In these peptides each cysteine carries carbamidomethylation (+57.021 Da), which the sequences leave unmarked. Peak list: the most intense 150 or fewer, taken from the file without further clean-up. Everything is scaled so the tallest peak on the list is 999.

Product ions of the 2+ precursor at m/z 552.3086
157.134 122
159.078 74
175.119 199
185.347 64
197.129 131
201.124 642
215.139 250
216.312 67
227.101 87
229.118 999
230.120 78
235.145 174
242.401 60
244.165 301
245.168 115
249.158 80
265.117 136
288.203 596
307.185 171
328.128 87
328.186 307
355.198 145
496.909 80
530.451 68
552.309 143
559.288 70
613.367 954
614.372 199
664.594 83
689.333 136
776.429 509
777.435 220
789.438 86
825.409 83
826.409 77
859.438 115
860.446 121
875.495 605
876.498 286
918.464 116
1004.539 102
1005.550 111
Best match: VEVYPIDLR [high]
Elemental formula: C51H82N12O15; Calculated mass: 1102.6023 Da; Protein match: tRNA (guanine-N(1)-)-methyltransferase (trmD, O67463); Residues: 36-44; Organism: Aquifex aeolicus; Neutral mass: 1102.603 Da; Order taken from the database: P5-D7
Matched peaks:
| m/z | ion |
|---|---|
| 175.119 | y(1) |
| 201.124 | a(2) |
| 229.118 | b(2) |
| 230.120 | b(2)+i |
| 288.203 | y(2) |
| 307.185 | y(5)(2+) |
| 328.186 | b(3) |
| 552.309 | prec(2+) |
| 613.367 | y(5) |
| 614.372 | y(5)+i |
| 776.429 | y(6) |
| 777.435 | y(6)+i |
| 875.495 | y(7) |
| 876.498 | y(7)+i |
| 1004.539 | y(8) |
| 1005.550 | y(8)+i |

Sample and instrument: The sample originates from Aquifex aeolicus. Protease: trypsin. Run on Q Exactive, fragmented with HCD.